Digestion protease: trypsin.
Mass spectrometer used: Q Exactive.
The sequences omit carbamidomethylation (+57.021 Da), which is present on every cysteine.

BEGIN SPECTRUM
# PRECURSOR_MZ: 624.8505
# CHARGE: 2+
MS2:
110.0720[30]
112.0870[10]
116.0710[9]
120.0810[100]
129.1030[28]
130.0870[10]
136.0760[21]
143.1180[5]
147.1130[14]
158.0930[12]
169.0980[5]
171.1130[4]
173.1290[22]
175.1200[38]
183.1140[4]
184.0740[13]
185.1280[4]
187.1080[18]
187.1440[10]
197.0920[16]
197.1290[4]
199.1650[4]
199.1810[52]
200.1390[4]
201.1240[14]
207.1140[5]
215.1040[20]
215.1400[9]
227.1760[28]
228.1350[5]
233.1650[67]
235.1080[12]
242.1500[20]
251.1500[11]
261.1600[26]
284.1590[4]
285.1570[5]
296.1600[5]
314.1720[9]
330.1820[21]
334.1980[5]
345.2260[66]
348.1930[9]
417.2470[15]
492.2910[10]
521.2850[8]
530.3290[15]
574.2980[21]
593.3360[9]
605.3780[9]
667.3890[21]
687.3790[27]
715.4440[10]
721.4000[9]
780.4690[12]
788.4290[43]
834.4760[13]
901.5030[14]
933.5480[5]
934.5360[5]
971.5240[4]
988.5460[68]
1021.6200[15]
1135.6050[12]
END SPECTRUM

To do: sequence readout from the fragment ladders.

Charge 2+ and m/z 624.8505 put the neutral mass of the precursor at 1247.686 Da.

y ions: C-terminus first, starting mass water plus a proton (19.018):
y1 175.1200: +156.1022 = R
y3 345.2260: +170.1060 = a mass that would fit A + V, or G + L/I
y5 574.2980: +229.0720 = a mass that would fit D + N
y6 687.3790: +113.0810 = L/I
y7 788.4290: +101.0500 = T
y8 901.5030: +113.0740 = L/I
y9 988.5460: +87.0430 = S
y10 1135.6050: +147.0590 = F
MH+ - last y ion: 113.09 = L/I

Here is the b series, read from the N-terminus and starting from a proton (1.007):
b2 261.1600: +260.1527 = a mass that would fit F + L/I
b3 348.1930: +87.0330 = S

Result: LFSLTL{229.0720}{170.1060}R, incomplete where a mass is shown. Read L as L or I.

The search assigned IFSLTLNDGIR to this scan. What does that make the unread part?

Gap 229.0720 -> ND (229.070)
Gap 170.1060 -> GI (170.106)
The whole peptide comes to 1247.687 Da, against 1247.686 measured.

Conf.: secure
Interpreted peaks: 112.09: imm(R-NH3), 120.08: imm(F), 143.12: internal GI-CO, 158.09: y1-NH3, 171.11: internal GI, 173.13: internal SL-CO, 175.12: y1, 183.11: internal SL-H2O, 187.14: internal LT-CO, 197.13: internal LT-H2O, 200.14: internal LN-CO, 201.12: internal SL, 207.11: internal FS-CO, 215.14: internal LT, 228.14: internal LN, 233.17: a2, 235.11: internal FS, 261.16: b2, 330.18: b3-H2O, 345.23: y3, 348.19: b3, 574.30: y5, 687.38: y6, 788.43: y7, 901.50: y8, 971.52: y9-NH3, 988.55: y9, 1135.61: y10